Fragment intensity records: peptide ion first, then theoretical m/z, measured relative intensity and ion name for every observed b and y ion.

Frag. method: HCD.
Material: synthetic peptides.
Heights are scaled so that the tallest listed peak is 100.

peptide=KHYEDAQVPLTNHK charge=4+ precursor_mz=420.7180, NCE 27
147.113 / 5 "y1"
237.138 / 2 "y6+++"
250.135 / 5 "y4++"
266.161 / 13 "b2"
279.637 / 3 "b4++"
284.172 / 14 "y2"
291.468 / 2 "b7+++"
306.677 / 1 "y5++"
337.151 / 9 "b5++"
355.203 / 88 "y6++"
372.669 / 29 "b6++"
398.215 / 11 "y3"
404.737 / 8 "y7++"
429.224 / 2 "b3"
436.698 / 84 "b7++"
466.233 / 3 "b12+++"
472.237 / 9 "y12+++"
486.233 / 34 "b8++"
499.262 / 71 "y4"
534.759 / 4 "b9++"
558.267 / 6 "b4"
561.799 / 2 "y10++"
612.346 / 38 "y5"
673.294 / 7 "b5"
709.399 / 100 "y6"
744.331 / 21 "b6"
808.468 / 3 "y7"
872.390 / 34 "b7"
971.458 / 5 "b8"

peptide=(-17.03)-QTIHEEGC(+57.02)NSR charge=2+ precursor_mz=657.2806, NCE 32
175.119 / 8 "y1"
262.151 / 3 "y2"
376.194 / 3 "y3"
463.230 / 42 "b4"
494.699 / 100 "y8++"
536.225 / 4 "y4"
551.241 / 7 "y9++"
592.273 / 23 "b5"
593.246 / 37 "y5"
721.315 / 14 "b6"
722.289 / 54 "y6"
778.337 / 4 "b7"
851.331 / 78 "y7"
938.367 / 2 "b8"
988.390 / 19 "y8"
1052.410 / 2 "b9"
1139.442 / 2 "b10"

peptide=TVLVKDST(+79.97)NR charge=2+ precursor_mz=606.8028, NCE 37
175.119 / 19 "y1"
201.123 / 100 "b2"
289.162 / 26 "y2"
314.207 / 48 "b3"
400.669 / 5 "y6++"
413.276 / 3 "b4"
450.203 / 3 "y7++"
506.745 / 3 "y8++"
557.208 / 2 "y4"
656.398 / 4 "b6"
672.235 / 5 "y5"
800.330 / 8 "y6"
899.398 / 7 "y7"
1012.482 / 5 "y8"

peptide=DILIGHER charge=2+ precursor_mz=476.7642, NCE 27
175.119 / 6 "y1"
229.118 / 60 "b2"
249.625 / 3 "y4++"
304.162 / 4 "y2"
306.167 / 13 "y5++"
342.202 / 48 "b3"
362.709 / 61 "y6++"
419.251 / 7 "y7++"
441.220 / 9 "y3"
455.286 / 3 "b4"
498.242 / 100 "y4"
611.326 / 71 "y5"
724.410 / 51 "y6"